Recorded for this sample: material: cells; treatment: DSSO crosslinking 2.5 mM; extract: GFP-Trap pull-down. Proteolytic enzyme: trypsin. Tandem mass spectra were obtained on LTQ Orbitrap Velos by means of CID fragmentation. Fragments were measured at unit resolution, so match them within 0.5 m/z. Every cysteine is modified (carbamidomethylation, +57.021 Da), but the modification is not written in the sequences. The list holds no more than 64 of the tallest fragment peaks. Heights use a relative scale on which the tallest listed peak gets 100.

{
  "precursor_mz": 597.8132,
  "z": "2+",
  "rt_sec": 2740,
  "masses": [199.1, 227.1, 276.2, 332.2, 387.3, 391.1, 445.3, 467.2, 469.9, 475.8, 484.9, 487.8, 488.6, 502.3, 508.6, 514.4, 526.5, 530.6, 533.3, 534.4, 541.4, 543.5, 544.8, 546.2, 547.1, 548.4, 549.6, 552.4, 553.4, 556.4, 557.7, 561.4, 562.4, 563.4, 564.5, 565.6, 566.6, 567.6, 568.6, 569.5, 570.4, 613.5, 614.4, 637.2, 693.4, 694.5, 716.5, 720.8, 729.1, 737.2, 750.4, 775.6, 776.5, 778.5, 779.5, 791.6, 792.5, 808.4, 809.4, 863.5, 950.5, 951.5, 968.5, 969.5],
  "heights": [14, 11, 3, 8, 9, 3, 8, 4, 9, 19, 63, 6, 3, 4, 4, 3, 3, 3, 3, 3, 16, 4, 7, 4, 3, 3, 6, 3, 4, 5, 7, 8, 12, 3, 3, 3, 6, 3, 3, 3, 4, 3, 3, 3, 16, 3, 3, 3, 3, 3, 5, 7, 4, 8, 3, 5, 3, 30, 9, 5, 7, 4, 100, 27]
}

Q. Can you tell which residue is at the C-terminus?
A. Lysine, K.

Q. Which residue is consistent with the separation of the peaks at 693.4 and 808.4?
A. The gap amounts to 115.0; the matching residue is aspartate (D) at residue mass 115.0.

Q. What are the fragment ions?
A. y3 332.2, y4 445.3, y6 693.4, y7 808.4, y8 968.5, y8++ 484.9, y9++ 541.4, b2 227.1, b3 387.3, b4 502.3, b6 750.4, b7 863.5, y8-H2O 950.5, y8-H2O++ 475.8, a2 199.1, y6 isotope 694.5, y7 isotope 809.4, y8 isotope 969.5

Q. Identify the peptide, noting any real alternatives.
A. LICDTFINAK
ID confidence: 99%

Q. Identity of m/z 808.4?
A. The m/z 808.4 peak is y7, meaning the last 7 residues (DTFINAK), charge 1+.

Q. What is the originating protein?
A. GTPase-activating protein GYP6 (GYP6, P32806), residues 403 to 412.

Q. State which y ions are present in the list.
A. y3, y4, y6, y7, y8 and y9.

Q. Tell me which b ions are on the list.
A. b2, b3, b4, b6 and b7.